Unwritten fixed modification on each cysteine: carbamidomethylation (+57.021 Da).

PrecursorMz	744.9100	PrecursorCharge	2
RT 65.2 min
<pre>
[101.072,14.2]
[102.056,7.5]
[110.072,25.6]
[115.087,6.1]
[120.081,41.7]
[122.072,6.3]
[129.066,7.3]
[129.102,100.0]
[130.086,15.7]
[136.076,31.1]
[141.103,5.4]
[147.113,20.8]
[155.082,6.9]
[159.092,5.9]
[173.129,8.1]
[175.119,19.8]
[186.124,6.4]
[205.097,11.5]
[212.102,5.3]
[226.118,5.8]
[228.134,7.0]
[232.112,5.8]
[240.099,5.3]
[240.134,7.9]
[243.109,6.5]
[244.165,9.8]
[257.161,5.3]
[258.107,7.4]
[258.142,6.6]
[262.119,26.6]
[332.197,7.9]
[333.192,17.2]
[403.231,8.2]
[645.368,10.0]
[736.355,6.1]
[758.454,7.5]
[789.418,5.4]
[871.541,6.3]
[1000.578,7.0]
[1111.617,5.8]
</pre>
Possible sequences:
- FGGVQELLNQQKK: 0.99
Modified residues: none
Formula: C66H109N19O20
Error: -2.8 ppm
Cleavages seen: 7 of 12
Source protein: ADP-ribose glycohydrolase OARD1 (OARD1, Q9Y530)
Residues: 52-64
Neutral mass: 1487.805 Da
Order taken from the database: F1-G2, V4-Q5, N9-K12
Annotated peaks:
y1-H2O+ 129.102
Imm-F 120.081
b3+ 262.119
y1+ 147.113
y1-NH3+ 130.086
Imm-Q 101.072
b2+ 205.097
y5+ 645.368
Imm-E 102.056
y6+ 758.454
y8+ 1000.578
y7+ 871.541
y9-NH3+ 1111.617

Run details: The sample material stems from Homo sapiens. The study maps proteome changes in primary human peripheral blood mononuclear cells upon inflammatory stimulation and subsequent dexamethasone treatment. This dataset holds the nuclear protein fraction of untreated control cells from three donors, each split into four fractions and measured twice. Sample details: material: peripheral blood mononuclear cells; treatment: untreated control; extract: nuclear proteins; method: Q Exactive LC-MS/MS. The proteins underwent trypsin digestion. How were the ions fragmented? By HCD.